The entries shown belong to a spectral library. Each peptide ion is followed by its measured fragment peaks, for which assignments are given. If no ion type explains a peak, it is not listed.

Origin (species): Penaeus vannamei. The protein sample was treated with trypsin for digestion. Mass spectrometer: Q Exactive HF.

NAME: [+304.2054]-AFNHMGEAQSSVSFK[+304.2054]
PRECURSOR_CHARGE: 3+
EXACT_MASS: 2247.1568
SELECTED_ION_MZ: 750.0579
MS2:
110.071 <0.61> imm. H,
376.242 <0.61> b1+,
387.712 <0.32> b4++,
451.315 <0.34> y1+,
453.229 <0.08> b5++,
481.740 <0.18> b6++,
495.317 <0.16> a2+,
523.311 <1.00> b2+,
546.261 <0.29> b7++,
573.266 <0.07> b8-NH3++,
581.781 <0.16> b8++,
598.379 <0.10> y2+,
637.363 <0.30> b3+,
645.815 <0.11> b9++,
680.318 <0.07> b10-H2O++,
685.414 <0.23> y3+,
774.420 <0.14> b4+,
784.477 <0.07> y4+,
958.542 <0.08> y6+
END
Certainty: 99%

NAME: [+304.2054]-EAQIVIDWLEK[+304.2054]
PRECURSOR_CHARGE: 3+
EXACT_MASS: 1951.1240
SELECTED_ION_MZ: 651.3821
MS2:
159.092 <1.00> imm. W,
305.209 <0.11> whole tag,
328.185 <0.07> VID internal,
415.194 <0.05> IDW internal,
434.253 <0.19> b1+,
451.319 <0.54> y1+,
505.288 <0.12> b2+,
562.349 <0.16> y2-H2O+,
580.359 <0.64> y2+,
633.348 <0.78> b3+,
693.443 <0.28> y3+,
746.433 <0.68> b4+,
845.500 <0.37> b5+,
879.523 <0.10> y4+,
958.589 <0.10> b6+,
994.549 <0.11> y5+,
1073.613 <0.47> b7+,
1107.626 <0.05> y6+
END
Certainty: 99%

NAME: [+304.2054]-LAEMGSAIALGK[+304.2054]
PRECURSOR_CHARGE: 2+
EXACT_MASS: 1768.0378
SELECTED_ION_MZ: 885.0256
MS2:
305.209 <0.39> whole tag,
390.299 <0.18> a1+,
418.294 <1.00> b1+,
451.316 <0.42> y1+,
489.331 <0.41> b2+,
508.338 <0.46> y2+,
618.375 <0.46> b3+,
621.423 <0.24> y3+,
692.458 <0.30> y4+,
749.414 <0.20> b4+,
805.553 <0.13> y5+,
806.428 <0.09> b5+,
875.459 <0.08> b6-H2O+,
893.473 <0.13> b6+,
946.495 <0.12> b7-H2O+,
964.503 <0.27> b7+,
1020.639 <0.16> y8+,
1077.589 <0.26> b8+,
1148.630 <0.28> b9+,
1151.680 <0.14> y9+,
1261.698 <0.12> b10+,
1262.717 <0.07> y10-H2O+,
1280.710 <0.13> y10+,
1351.753 <0.24> y11+
END
Certainty: 99%

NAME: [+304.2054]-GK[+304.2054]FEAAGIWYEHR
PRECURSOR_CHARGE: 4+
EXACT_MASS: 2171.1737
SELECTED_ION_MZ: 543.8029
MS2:
102.055 <0.19> imm. E,
110.071 <0.71> imm. H,
136.075 <0.61> imm. Y,
159.092 <0.82> imm. W,
175.119 <0.64> y1+,
242.150 <0.16> AGI internal,
312.177 <0.40> y2+,
387.171 <0.29> y5-NH3++,
397.768 <0.40> b2++,
441.218 <0.26> y3+,
471.304 <0.25> b3++,
535.825 <0.64> b4++,
571.341 <0.42> b5++,
604.280 <0.58> y4+,
606.857 <0.28> b6++,
635.371 <1.00> b7++,
790.359 <0.46> y5+
END
Certainty: 99%

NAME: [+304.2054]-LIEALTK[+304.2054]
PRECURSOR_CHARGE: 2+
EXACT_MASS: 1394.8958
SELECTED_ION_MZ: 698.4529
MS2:
305.209 <0.33> whole tag,
390.299 <0.16> a1+,
418.294 <1.00> b1+,
451.315 <0.51> y1+,
503.384 <0.05> a2+,
531.378 <0.33> b2+,
552.362 <0.22> y2+,
660.421 <0.27> b3+,
665.448 <0.11> y3+,
718.479 <0.06> y4-H2O+,
731.458 <0.25> b4+,
736.484 <0.16> y4+,
844.540 <0.15> b5+,
865.530 <0.18> y5+,
945.591 <0.05> b6+,
978.611 <0.23> y6+
END
Certainty: 95%